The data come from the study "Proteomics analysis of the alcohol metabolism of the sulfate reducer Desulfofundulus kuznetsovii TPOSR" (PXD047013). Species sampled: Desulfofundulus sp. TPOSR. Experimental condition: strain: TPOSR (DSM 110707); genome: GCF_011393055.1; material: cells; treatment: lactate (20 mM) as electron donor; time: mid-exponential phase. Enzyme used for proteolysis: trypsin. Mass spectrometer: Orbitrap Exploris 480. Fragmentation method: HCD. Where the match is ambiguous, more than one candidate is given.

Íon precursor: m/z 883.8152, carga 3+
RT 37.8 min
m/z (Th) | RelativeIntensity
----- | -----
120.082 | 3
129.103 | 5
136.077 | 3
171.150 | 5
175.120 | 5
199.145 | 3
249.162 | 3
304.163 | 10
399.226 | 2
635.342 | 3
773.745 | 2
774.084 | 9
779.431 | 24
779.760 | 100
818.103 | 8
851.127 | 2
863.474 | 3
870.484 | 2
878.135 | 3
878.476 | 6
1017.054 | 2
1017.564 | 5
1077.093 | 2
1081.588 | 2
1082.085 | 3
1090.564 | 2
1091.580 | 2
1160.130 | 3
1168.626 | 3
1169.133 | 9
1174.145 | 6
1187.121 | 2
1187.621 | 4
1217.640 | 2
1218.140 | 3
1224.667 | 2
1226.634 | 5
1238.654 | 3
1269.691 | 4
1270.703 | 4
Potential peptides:
  VVDPSGNQLGIMPVREALRLAEER | 0.90
Modified residues: none
Monoisotopic mass: 2648.4068 Da
Mass error: +6.4 ppm
Matched intensity: 16%
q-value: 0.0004
Precursor neutral mass: 2648.424 Da
Order not fixed by the main ion series: P4-L9, G10-R19, L20-E22
Fragment annotation: 175.120 [y(1)], 304.163 [y(2)], 870.484 [y(15)^2], 1168.626 [y(21)^2], 199.145 [b(2)], 1017.054 [b(19)^2], 1217.640 [y(22)-NH3^2], 171.150 [a(2)], 878.135 [precursor-NH3^3], 878.476 [precursor-NH3^3 13C], 1218.140 [y(22)-NH3^2 13C]